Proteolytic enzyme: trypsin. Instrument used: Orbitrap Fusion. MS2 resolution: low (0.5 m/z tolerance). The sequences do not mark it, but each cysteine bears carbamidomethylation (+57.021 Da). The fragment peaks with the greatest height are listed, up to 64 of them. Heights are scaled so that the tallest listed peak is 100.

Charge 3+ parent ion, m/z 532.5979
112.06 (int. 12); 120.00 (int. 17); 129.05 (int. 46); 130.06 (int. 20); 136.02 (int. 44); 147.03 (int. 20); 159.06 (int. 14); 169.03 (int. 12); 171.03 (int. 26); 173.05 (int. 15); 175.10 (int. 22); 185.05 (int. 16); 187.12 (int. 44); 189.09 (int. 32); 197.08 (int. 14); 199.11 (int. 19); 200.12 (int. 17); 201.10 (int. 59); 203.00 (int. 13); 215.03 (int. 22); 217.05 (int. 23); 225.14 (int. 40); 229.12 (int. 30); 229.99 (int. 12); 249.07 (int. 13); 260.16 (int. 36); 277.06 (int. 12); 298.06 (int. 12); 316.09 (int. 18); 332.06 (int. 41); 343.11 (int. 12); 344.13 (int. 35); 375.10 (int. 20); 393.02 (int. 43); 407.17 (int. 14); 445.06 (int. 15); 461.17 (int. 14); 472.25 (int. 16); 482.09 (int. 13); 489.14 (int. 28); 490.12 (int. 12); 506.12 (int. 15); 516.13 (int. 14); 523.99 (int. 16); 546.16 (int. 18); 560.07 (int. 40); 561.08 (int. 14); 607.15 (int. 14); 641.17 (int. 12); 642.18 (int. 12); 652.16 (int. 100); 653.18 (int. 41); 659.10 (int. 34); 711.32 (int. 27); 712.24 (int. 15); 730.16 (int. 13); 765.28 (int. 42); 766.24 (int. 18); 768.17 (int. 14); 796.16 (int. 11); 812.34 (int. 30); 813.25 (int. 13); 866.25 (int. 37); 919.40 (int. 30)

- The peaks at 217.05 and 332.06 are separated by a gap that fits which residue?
  Difference 115.01, in line with aspartate (D) (residue mass 115.03).

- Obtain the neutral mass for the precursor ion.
  A neutral mass of 1594.772 Da follows from (m/z − 1.00728) × 3.

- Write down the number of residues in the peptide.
  It has 14 residues.

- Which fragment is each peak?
  147.03 [y1 +K], 260.16 [y2 +L], 375.10 [y3 +D], 489.14 [y4 +N], 652.16 [y5 +Y], 765.28 [y6 +L], 866.25 [y7 +T], 217.05 [b2 +TD], 332.06 [b3 +D], 445.06 [b4 +I], 560.07 [b5 +D], 659.10 [b6 +V], 730.16 [b7 +A], 129.05 [y1-18], 641.17 [b6-18], 407.17 [b8-18^2], 189.09 [a2], 136.02 [Imm-Y], 490.12 [y4+i], 561.08 [b5+i], 653.18 [y5+i], 766.24 [y6+i]

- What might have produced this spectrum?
  TDDIDVATLYNDLK
Confidence: 99%
Competing matches: none found

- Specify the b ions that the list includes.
  b2, b3, b4, b5, b6 and b7.

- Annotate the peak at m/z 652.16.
  Peak m/z 652.16 -> y5: the last 5 residues (YNDLK), charge 1+.

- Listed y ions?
  y1, y2, y3, y4, y5, y6 and y7.

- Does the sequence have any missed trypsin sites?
  No missed sites.